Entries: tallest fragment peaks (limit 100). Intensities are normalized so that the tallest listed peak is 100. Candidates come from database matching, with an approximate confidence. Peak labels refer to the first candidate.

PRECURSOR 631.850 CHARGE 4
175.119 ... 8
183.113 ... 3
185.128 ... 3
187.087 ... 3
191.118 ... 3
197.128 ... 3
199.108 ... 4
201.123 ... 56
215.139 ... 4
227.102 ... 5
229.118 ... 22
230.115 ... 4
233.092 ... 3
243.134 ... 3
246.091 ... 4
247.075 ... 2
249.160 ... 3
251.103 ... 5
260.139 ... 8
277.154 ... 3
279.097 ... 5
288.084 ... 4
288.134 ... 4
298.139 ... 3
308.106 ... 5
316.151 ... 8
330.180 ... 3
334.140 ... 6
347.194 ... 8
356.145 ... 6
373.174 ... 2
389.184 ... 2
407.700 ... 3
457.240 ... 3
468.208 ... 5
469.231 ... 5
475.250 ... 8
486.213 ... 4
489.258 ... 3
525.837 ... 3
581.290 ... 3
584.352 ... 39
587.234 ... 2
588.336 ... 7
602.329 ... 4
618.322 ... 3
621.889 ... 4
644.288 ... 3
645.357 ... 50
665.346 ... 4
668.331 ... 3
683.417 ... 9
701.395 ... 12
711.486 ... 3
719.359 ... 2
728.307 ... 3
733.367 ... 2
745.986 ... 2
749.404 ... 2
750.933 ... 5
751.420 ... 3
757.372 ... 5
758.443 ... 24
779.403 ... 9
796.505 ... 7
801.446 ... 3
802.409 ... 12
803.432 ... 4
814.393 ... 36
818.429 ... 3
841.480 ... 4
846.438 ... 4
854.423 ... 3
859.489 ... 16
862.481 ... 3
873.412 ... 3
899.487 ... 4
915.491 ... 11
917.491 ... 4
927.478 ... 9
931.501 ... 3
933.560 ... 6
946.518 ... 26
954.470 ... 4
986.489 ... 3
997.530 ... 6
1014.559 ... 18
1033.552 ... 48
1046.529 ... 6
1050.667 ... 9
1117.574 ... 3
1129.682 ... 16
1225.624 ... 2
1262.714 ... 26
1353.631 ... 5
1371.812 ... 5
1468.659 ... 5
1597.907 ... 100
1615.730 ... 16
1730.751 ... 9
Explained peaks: [(1597.907, "y14"), (584.352, "y5"), (814.393, "b7"), (1129.682, "y10"), (683.417, "y6"), (927.478, "b8"), (175.119, "y1"), (796.505, "y7"), (356.145, "internal-PEE"), (933.560, "y8"), (1371.812, "y12"), (750.933, "y13++"), (469.231, "internal-IPEE"), (665.346, "internal-PEELPV"), (621.889, "y11++"), (899.487, "a8"), (407.700, "b7++")]
Likeliest peptide: VKLEDNDIPEELPVHLVPPSKR [near certain]
Calculated mass: 2523.3697 Da; Explained intensity: 30%; Bonds covered: 11 of 21; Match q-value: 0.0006; Source protein: Uncharacterized protein (NEMVEDRAFT_v1g158412, A7RGP8); Residues: 513-534; Taxon: Nematostella vectensis; Precursor neutral mass: 2523.371 Da; Stretches of unproven order: V1-D7, P13-V14, P18-K21

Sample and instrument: The sample material stems from Nematostella vectensis. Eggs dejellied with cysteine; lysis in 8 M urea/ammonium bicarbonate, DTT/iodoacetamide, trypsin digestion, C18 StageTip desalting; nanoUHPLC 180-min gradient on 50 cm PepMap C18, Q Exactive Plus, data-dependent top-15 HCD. Proteins were digested with trypsin. These are deconvoluted peaks, so an ion of higher charge, the precursor included, can appear at its 1+ m/z.